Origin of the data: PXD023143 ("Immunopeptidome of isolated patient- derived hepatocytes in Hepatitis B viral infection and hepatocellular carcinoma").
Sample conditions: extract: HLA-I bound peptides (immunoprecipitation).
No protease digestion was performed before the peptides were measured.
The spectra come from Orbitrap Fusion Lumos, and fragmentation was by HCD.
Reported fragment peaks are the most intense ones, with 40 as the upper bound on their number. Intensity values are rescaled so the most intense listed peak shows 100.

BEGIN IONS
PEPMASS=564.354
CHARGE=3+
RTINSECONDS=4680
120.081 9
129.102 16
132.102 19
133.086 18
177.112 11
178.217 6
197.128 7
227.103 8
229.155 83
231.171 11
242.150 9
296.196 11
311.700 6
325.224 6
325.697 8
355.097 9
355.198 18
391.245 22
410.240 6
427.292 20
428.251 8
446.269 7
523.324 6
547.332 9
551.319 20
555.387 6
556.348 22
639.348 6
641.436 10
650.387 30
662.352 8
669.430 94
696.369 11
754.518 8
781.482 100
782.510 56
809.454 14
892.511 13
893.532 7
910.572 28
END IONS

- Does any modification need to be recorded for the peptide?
  Negative.

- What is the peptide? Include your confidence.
  KLSLGGLLQPEKPVVL
Conf.: 0.99

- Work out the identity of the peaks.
  y1 132.102, y2 231.171, y4 427.292, y5 555.387, y7 781.482, y7 2+ 391.245, b6 556.348, b7 669.430, b8 782.510, b9 910.572, y8-NH3 892.511, y8-H2O 2+ 446.269, a7 641.436, a8 754.518, internal-PV 197.128, internal-PE 227.103, internal-LQ 242.150, internal-PVV 296.196, internal-KPV 325.224, internal-PEK 355.198, internal-PEKPV 551.319, internal-PEKPVV 650.387